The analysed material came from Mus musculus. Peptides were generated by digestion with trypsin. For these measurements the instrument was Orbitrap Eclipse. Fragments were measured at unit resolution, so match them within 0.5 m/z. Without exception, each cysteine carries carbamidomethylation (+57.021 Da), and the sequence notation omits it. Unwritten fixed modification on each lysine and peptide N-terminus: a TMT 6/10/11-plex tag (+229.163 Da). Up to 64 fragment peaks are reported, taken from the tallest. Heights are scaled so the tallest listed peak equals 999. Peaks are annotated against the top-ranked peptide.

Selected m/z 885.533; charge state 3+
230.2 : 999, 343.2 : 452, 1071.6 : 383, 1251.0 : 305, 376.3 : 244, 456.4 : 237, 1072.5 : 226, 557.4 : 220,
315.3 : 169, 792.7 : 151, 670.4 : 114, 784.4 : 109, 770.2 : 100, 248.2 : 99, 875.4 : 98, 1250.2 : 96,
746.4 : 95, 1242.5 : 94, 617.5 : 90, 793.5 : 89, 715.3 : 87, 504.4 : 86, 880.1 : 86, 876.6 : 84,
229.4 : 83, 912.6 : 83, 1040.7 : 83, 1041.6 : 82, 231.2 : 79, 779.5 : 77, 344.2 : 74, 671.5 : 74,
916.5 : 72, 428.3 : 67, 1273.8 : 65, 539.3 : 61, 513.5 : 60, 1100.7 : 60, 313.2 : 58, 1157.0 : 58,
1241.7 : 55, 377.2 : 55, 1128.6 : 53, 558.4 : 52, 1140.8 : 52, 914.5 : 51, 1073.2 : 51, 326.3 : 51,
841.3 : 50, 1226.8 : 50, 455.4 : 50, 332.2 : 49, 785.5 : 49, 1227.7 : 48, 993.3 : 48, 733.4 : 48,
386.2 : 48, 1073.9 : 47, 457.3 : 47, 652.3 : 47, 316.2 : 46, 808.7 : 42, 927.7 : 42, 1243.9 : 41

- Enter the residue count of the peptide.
  It contains 16 residues.

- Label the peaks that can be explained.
  376.3 = y1+ +K; 504.4 = y2+ +Q; 617.5 = y3+ +L; 746.4 = y4+ +E; 875.4 = y5+ +E; 1071.6 = y7+ +PV; 715.3 = y8++ +K; 993.3 = y12++; 343.2 = b1+ +L; 456.4 = b2+ +I; 557.4 = b3+ +T; 670.4 = b4+ +I; 784.4 = b5+ +N; 912.6 = b6+ +Q; 1040.7 = b7+ +Q; 1226.8 = b8+ +W; 792.7 = b9++ +K; 315.3 = a1+; 428.3 = a2+; 377.2 = y1+ isotope; 457.3 = b2+ isotope; 558.4 = b3+ isotope; 785.5 = b5+ isotope; 1072.5 = y7+ isotope; 1227.7 = b8+ isotope

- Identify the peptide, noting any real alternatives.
  LITINQQWKPVEELQK
ID confidence: 0.99

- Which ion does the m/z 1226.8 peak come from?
  What appears at m/z 1226.8 is b8+, namely the first 8 residues (LITINQQW), charge 1+.

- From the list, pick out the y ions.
  y1, y2, y3, y4, y5, y7, y8 and y12.

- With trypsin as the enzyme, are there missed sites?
  The peptide contains none.

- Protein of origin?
  Normal mucosa of esophagus-specific gene 1 protein (Nmes1, Q810Q5), residues 62 to 77.